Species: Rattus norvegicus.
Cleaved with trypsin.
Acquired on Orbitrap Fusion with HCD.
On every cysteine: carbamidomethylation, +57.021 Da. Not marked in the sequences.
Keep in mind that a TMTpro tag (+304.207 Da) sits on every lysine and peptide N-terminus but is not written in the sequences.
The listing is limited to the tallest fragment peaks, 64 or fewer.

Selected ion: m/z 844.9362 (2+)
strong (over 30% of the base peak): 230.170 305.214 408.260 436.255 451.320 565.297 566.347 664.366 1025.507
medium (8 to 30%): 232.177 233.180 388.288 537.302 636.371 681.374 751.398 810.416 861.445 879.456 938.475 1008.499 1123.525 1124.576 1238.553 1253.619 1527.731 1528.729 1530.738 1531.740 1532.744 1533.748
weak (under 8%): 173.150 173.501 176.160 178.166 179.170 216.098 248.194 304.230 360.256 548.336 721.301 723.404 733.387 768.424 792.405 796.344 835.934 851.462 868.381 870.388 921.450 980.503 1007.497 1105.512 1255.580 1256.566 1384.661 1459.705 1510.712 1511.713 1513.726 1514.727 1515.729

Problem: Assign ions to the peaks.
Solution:
451.320 y1
566.347 y2
681.374 y3
810.416 y4
938.475 y5
1025.507 y6
1124.576 y7
1253.619 y8
436.255 b1
565.297 b2
664.366 b3
751.398 b4
879.456 b5
1008.499 b6
1123.525 b7
1238.553 b8
548.336 y2-18
792.405 y4-18
921.450 y5-17
1007.497 y6-18
733.387 b4-18
861.445 b5-18
1105.512 b7-18
408.260 a1
537.302 a2
636.371 a3
723.404 a4
851.462 a5
980.503 a6
835.934 p-18^2
216.098 internal-SQ
305.214 whole tag

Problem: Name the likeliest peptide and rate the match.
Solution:
* MEVSQEDDK [99%]

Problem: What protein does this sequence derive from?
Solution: Citron rho-interacting kinase (Cit, E9PSL7), residues 525 to 533.